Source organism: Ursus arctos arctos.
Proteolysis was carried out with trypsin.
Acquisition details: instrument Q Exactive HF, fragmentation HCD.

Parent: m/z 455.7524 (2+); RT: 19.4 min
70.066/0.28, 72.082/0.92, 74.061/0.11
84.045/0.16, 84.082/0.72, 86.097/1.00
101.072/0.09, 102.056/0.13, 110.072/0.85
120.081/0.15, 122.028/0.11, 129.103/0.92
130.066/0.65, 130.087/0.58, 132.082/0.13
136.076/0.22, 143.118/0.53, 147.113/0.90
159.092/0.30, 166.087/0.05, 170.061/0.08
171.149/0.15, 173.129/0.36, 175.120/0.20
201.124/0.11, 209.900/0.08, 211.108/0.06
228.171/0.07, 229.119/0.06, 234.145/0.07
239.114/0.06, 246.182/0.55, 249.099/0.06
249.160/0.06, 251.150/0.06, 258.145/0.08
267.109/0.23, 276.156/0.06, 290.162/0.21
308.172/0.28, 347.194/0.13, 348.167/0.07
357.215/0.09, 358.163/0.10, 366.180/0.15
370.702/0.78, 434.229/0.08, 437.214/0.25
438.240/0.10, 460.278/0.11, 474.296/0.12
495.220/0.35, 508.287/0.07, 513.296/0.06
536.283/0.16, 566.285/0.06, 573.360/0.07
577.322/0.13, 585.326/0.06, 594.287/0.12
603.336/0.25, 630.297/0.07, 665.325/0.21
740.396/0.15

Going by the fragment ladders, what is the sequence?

Taking the precursor at m/z 455.7524 with its charge of 2+, we get a neutral mass of 909.490 Da.

The y ions, taken from the C-terminus, build up from water plus a proton (19.018):
y1 147.113: +128.095 = K
y2 246.182: +99.069 = V
y4 474.296: +228.114 = a gap (could be D + L/I, or E + V, in either order)
y5 603.336: +129.040 = E
y6 740.396: +137.060 = H
Gap between the last y ion and the whole peptide (MH+): 170.10 = a gap (could be A + V, or G + L/I, in either order)

Starting from a proton (1.007), the b series reads from the N-terminus:
b(n) 308.172: +307.165 = a gap (residues unknown)
b(n) 437.214: +129.042 = E
b(n) 536.283: +99.069 = V
b(n) 665.325: +129.042 = E
From the end of the b ladder to the whole peptide (MH+, less water): 227.16 = a gap (could be K + V, in either order)

Sequence with mass gaps: {170.10}HEVEVK.

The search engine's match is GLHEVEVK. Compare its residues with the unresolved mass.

170.10 Da is GL, whose residues add up to 170.106.
Peptide mass: 909.492 Da (calculated).

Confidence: 99%
Fragment annotation:
86.097 immonium L/I
129.103 y1-H2O
72.082 immonium V
147.113 y1
110.072 immonium H
370.702 y6²⁺
84.082 immonium K-NH3
130.087 y1-NH3
246.182 y2
143.118 a2
495.220 internal HEVE
308.172 b3
603.336 y5
437.214 b4
267.109 internal HE
665.325 b6
290.162 b3-H2O
84.045 immonium E-H2O
536.283 b5
740.396 y6
366.180 internal HEV
102.056 immonium E
474.296 y4
201.124 internal EV-CO
358.163 internal EVE
357.215 y3-H2O
228.171 y2-H2O
348.167 internal HEV-H2O
508.287 a5
229.119 internal EV
585.326 y5-H2O
249.099 internal HE-H2O
251.150 internal LH
211.108 internal EV-H2O
239.114 internal HE-CO